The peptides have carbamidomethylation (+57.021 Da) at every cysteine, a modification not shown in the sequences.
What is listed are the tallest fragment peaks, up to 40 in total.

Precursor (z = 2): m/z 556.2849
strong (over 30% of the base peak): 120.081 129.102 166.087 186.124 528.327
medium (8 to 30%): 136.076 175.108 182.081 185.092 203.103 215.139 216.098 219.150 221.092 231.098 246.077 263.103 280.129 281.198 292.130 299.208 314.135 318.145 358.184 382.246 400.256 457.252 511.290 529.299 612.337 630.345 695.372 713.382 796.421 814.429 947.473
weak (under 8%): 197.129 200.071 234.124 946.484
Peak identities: 120.08 imm(F); 166.09 y1; 175.11 internal-TT-CO; 185.09 internal-TT-H2O; 186.12 b2; 197.13 internal-LT-H2O; 203.10 internal-TT; 215.14 internal-LT; 216.10 internal-TN; 231.10 internal-TE; 263.10 y2-NH3; 280.13 y2; 281.20 b3-H2O; 299.21 b3; 382.25 b4-H2O; 400.26 b4; 511.29 b5-H2O; 529.30 b5; 612.34 b6-H2O; 630.35 b6; 713.38 b7-H2O; 814.43 b8-H2O; 946.48 b9
Peptide candidates:
- GKLTETTTNF (confident)
PTMs: none | Molecular formula: C48H78N12O18 | Calculated mass: 1110.5557 Da | Intensity explained: 61% | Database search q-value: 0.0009 | Protein: CCHC-type domain-containing protein (CELE_F07E5.5, P91223) | Organism: Caenorhabditis elegans | Observed mass: 1110.555 Da | Residues whose order the peaks leave open: G1-K2

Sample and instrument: The material is from Caenorhabditis elegans. Sample conditions: strain: syp-4::ha(ie29); gfp::cosa-1(meIs8); genotype: HA-tagged SYP-4, GFP-tagged COSA-1; material: meiotic nuclei from germline; time: young adult (48 hours after L1); medium: peptone-enriched nematode growth medium with E. coli OP50; treatment: bait: anti-HA antibody (SYP-4::HA); extract: anti-HA immunoprecipitation, in-gel digestion. Protein cleavage by chymotrypsin.